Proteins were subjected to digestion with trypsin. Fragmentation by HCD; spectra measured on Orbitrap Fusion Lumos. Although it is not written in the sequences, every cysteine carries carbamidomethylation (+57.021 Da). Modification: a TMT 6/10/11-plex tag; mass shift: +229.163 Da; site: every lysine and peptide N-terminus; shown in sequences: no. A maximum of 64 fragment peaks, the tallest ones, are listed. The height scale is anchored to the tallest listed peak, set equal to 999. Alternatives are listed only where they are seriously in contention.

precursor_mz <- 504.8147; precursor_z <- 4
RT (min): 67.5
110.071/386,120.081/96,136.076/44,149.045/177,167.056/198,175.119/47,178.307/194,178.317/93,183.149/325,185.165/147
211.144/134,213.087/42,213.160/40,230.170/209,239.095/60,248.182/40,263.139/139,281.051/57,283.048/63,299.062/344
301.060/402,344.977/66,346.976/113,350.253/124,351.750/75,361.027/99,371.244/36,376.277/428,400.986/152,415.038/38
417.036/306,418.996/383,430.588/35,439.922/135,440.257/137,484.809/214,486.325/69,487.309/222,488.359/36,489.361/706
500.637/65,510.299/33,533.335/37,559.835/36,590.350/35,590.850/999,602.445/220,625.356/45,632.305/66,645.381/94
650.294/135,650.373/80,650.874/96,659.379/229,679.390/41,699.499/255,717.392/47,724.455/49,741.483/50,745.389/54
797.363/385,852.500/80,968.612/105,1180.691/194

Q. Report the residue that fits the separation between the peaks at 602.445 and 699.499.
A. Taking the difference yields 97.054, in agreement with proline (P), residue mass 97.053.

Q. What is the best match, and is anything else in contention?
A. RILEINPDHPIIK [0.99]

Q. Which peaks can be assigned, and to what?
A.
  110.071 immonium H
  183.149 internal-PI-CO
  211.144 internal-PI
  213.087 internal-PD
  230.170 intact tag
  350.253 y(4)++
  371.244 b(4)++
  376.277 y(1)+
  439.922 b(9)+++
  440.257 b(9)+++ isotope
  484.809 b(6)++
  489.361 y(2)+
  533.335 b(7)++
  590.850 b(8)++
  602.445 y(3)+
  650.373 b(9)-H2O++
  650.874 b(9)-H2O++ isotope
  659.379 b(9)++
  699.499 y(4)+
  724.455 b(4)-NH3+
  741.483 b(4)+
  968.612 b(6)+
  1180.691 b(8)+

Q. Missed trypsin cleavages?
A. Cleavage was missed after R1, for a total of 1.

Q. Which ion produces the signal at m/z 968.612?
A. Assignment for m/z 968.612: b(6)+, i.e. the first 6 residues (RILEIN), charge 1+.

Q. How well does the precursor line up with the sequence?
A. theoretical_mz=504.8147; error=0.0 ppm.

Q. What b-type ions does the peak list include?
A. b4, b6, b7, b8 and b9.